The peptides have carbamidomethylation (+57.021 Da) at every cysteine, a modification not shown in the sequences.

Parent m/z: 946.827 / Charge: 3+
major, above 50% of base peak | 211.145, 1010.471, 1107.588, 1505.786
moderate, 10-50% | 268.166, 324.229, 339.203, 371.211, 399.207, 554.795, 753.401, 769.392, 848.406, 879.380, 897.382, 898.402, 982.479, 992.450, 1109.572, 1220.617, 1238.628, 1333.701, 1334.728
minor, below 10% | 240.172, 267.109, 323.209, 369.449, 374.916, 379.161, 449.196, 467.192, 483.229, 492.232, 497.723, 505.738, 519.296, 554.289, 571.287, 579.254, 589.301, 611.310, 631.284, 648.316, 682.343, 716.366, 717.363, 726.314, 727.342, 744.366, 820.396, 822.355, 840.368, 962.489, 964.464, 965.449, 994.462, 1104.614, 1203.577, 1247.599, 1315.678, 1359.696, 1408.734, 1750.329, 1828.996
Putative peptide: EHPSGAFNGIPIIPGLMPIQSYQMIK
Probability: 0.99
Modifications: none
Formula: C130H204N32O35S2
Share of listed intensity explained: 75%
Backbone bonds with an ion: 13 of 25
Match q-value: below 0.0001
Protein match: MTHFR SAM-binding regulatory domain-containing protein (FUG_LOCUS425944, A0A2H3HEI1)
Protein's organism: Gibberella zeae
Observed mass: 2837.459 Da
Ion assignments:
- 211.145: int. IP
- 267.109: b2
- 268.166: int. GIP
- 324.229: int. IPI
- 339.203: int. PIQ
- 379.161: int. QSY
- 399.207: int. PGLM
- 449.196: b9^2
- 505.738: b10^2
- 519.296: y4
- 579.254: b6
- 589.301: int. PIQSY
- 611.310: y10-NH3^2
- 726.314: b7
- 753.401: y13^2
- 769.392: y6
- 822.355: b8-H2O
- 840.368: b8
- 879.380: b9-H2O
- 897.382: b9
- 982.479: a10
- 992.450: b10-H2O
- 1010.471: b10
- 1107.588: y9
- 1203.577: b12-NH3
- 1220.617: b12
- 1238.628: y10
- 1315.678: b13-H2O
- 1333.701: b13
- 1408.734: y12
- 1505.786: y13
- 1828.996: y16

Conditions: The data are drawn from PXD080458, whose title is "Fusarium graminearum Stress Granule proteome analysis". Organism(s): Fusarium graminearum. The study characterises heat shock-induced stress granule-like structures in the wheat pathogen Fusarium graminearum, using purification followed by RNA-seq and proteomics. Proteins in the stress granule-enriched fraction were compared with whole-cell lysate under heat shock to find putative stress granule components, such as the mRNA export factor FgYra1. Recorded for this sample: extract: stress granule-enriched fraction. The digestion used trypsin. Recorded on Q Exactive.